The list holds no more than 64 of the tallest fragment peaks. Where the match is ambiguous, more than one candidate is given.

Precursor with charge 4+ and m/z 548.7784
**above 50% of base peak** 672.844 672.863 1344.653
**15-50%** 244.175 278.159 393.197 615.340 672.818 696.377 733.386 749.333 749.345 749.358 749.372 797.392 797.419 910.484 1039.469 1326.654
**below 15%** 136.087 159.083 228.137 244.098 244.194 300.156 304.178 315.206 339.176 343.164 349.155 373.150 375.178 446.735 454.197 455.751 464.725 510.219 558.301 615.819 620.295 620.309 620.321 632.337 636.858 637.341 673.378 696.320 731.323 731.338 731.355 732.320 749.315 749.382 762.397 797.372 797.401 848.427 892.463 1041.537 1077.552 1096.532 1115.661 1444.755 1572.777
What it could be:
1. FRDQTTRPINDVENLDMK, probable, 90%
PTMs: none
Elemental formula: C92H150N28O32S
Share of listed intensity explained: 36%
Bonds covered: 8 of 17
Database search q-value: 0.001
Residues whose order the peaks leave open: F1-R2, D3-T6, R7-I9, N14-D16, M17-K18
Assignments: y2 (278.16) | y5 (620.31) | y6 (749.35) | y7 (848.43) | b2 (304.18) | b6 (749.36) | b6(2+) (375.18) | b9(2+) (558.30) | b10(2+) (615.34) | b11 (1344.65) | b11(2+) (672.84) | b13 (1572.78) | y6-18 (731.34) | b6-18 (731.36) | b6-17 (732.32) | b11-18 (1326.65) | precursor(2+) (1096.53) | int IND (343.16)

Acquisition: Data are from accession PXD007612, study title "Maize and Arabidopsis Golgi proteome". The study covers Arabidopsis thaliana and Zea mays. Digest: trypsin. Tandem mass spectra were obtained on TripleTOF 5600.